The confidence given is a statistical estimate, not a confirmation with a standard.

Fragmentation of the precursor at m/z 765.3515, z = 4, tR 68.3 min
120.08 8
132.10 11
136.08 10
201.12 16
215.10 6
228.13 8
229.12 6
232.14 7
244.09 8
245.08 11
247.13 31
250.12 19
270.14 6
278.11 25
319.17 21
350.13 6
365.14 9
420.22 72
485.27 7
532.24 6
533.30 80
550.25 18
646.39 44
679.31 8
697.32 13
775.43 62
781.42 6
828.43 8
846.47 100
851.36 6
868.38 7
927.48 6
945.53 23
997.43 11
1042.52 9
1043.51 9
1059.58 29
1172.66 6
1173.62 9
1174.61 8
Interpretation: LSSFDFGNENEDEDEGTLNVAEIITSGR
Reliability: 99%
Theoretical neutral mass: 3057.3687 Da
Bonds covered: 15 of 27
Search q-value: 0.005
Protein match: Actin-like protein ARP9 (ARP9, Q05123)
Species: Saccharomyces cerevisiae
Neutral mass: 3057.377 Da
Annotated peaks: 120.08: immonium F | 201.12: b2 | 228.13: int(LN) | 232.14: y2 | 244.09: int(NE) | 245.08: int(ED) | 270.14: b3-H2O | 319.17: y3 | 350.13: int(SFD) | 420.22: y4 | 532.24: b5-H2O | 533.30: y5 | 550.25: b5 | 646.39: y6 | 679.31: b6-H2O | 697.32: b6 | 775.43: y7 | 846.47: y8 | 868.38: b8 | 945.53: y9 | 997.43: b9 | 1059.58: y10 | 1172.66: y11

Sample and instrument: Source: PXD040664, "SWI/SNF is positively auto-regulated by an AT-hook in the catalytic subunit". Sample origin: Saccharomyces cerevisiae. The study examines how the AT-hook in the catalytic subunit Snf2 regulates yeast SWI/SNF chromatin remodeling activity. Here, purified yeast SWI/SNF bound to nucleosomes was chemically crosslinked and analysed by crosslinking mass spectrometry to map contacts of the AT-hook with the SnAC and ATPase domains and with histones. Recorded for this sample: material: purified SWI/SNF complex bound to nucleosomes; treatment: BS3 crosslinking; dose: 115 uM BS3; time: 2 h crosslinking. The sample was digested using trypsin. Instrument: LTQ Orbitrap Elite (fragmentation by HCD).